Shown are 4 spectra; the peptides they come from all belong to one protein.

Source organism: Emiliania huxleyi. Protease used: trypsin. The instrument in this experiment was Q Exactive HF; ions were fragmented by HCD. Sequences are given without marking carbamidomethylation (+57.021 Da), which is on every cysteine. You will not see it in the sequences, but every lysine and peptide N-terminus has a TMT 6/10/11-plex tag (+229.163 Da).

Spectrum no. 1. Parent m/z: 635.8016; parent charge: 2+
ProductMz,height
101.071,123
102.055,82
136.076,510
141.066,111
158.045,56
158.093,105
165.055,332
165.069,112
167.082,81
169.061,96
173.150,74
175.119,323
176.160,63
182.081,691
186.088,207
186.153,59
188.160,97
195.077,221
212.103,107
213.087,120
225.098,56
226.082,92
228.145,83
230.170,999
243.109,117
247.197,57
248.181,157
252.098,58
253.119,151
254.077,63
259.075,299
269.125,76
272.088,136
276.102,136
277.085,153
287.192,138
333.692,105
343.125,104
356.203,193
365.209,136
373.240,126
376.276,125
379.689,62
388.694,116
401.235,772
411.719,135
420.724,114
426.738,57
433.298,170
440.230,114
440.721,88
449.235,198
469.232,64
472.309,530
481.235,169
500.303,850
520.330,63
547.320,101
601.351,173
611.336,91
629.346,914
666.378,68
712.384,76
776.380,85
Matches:
  GNVEM[Oxidation]QGGAY, confident
Interpreted peaks:
y1	182.08
y2	253.12
b1	287.19
b2	401.24
b3	500.30
b4	629.35
b5	776.38
b4-H2O	611.34
b5-CH4SO	712.38
a2	373.24
a3	472.31
a4	601.35
internal QG-CO	158.09
internal QG	186.09
internal QGG	243.11
internal EM[Oxidation]-H2O	259.08
internal M[Oxidation]Q	276.10
internal EM[Oxidation]	277.09
Imm-Q	101.07
Imm-E	102.06
Imm-Y	136.08
tag ion	230.17

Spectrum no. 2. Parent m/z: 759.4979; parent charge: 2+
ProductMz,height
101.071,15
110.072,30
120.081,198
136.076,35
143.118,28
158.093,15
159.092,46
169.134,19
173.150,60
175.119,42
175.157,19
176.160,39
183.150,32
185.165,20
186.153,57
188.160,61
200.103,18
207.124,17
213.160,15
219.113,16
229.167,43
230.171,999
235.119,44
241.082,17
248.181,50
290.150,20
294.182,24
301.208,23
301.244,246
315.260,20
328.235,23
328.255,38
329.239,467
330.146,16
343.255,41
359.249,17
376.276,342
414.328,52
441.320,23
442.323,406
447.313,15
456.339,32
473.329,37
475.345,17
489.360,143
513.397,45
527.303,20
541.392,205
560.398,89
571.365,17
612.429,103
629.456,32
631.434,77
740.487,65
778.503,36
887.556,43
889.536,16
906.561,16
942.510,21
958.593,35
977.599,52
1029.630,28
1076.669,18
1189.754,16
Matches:
  VLVAQFAALK, confident
Interpreted peaks:
y1	376.28
y2	489.36
y3	560.40
y4	631.43
y5	778.50
y6	906.56
y7	977.60
y8	1076.67
y9	1189.75
b1	329.24
b2	442.32
b3	541.39
b4	612.43
b5	740.49
b6	887.56
b7	958.59
b8	1029.63
y1-NH3	359.25
y6-NH3	889.54
a1	301.24
a2	414.33
a3	513.40
internal LV-CO	185.17
internal AQ	200.10
internal LV	213.16
internal FA	219.11
internal FAA	290.15
Imm-Q	101.07
Imm-F	120.08
tag ion	230.17

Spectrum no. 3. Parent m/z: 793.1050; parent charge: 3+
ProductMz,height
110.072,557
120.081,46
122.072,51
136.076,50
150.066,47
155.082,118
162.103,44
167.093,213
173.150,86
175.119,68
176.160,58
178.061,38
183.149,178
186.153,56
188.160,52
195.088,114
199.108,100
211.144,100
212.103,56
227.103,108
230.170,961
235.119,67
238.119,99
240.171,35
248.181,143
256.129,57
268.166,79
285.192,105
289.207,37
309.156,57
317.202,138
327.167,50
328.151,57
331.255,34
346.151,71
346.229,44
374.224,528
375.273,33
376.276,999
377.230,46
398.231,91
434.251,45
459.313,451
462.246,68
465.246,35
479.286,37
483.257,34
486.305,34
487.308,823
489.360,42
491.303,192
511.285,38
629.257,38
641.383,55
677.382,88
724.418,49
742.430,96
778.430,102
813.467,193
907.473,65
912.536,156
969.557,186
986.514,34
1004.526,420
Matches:
  SGIPGTAVGPLGHPETWDK, confident
Interpreted peaks:
y1	376.28
y2	491.30
y3	677.38
y4	778.43
y5	907.47
y6	1004.53
b1	317.20
b2	374.22
b3	487.31
b5	641.38
b6	742.43
b7	813.47
b8	912.54
b9	969.56
y6-H2O	986.51
b6-H2O	724.42
a1	289.21
a2	346.23
a3	459.31
internal PG	155.08
internal GH-CO	167.09
internal IP-CO	183.15
internal GH	195.09
internal PE-CO	199.11
internal IP	211.14
internal PE	227.10
internal HP	235.12
internal PGT-H2O	238.12
internal PGT	256.13
internal GIP	268.17
internal PGTA	327.17
internal PET	328.15
internal PGTAVG	483.26
internal PETWD	629.26
Imm-H	110.07
tag ion	230.17

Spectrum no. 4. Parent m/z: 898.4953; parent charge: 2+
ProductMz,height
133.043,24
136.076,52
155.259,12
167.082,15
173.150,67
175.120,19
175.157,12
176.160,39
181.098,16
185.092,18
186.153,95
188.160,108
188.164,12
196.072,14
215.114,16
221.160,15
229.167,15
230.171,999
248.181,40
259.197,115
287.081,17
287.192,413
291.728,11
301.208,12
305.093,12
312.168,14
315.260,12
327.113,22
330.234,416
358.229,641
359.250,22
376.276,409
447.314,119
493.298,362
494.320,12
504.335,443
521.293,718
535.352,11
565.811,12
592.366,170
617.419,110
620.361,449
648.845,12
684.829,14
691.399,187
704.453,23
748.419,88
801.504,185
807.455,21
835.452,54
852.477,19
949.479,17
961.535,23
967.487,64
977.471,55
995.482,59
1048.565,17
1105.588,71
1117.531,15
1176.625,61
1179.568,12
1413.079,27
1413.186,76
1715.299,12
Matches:
  GAYVAGSCPSIGAK, confident
Interpreted peaks:
y1	376.28
y2	447.31
y3	504.34
y4	617.42
y5	704.45
y6	801.50
y7	961.54
y8	1048.57
y9	1105.59
y10	1176.63
b1	287.19
b2	358.23
b3	521.29
b4	620.36
b5	691.40
b6	748.42
b7	835.45
b8	995.48
b10	1179.57
y1-NH3	359.25
b8-H2O	977.47
a1	259.20
a2	330.23
a3	493.30
a4	592.37
a7	807.46
a8	967.49
internal PS-H2O	167.08
internal PS	185.09
internal GSC-H2O	287.08
internal GSC	305.09
Imm-C(cam)	133.04
Imm-Y	136.08
tag ion	230.17

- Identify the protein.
  fructose-bisphosphate aldolase (EHUX00137_LOCUS43421, A0A6T0BKL7).

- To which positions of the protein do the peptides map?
  SGIPGTAVGPLGHPETWDK (115-133), VLVAQFAALK (218-227), GAYVAGSCPSIGAK (354-367), GNVEMQGGAY (368-377).

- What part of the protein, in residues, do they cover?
  That is 53 of 377 residues, so 14%.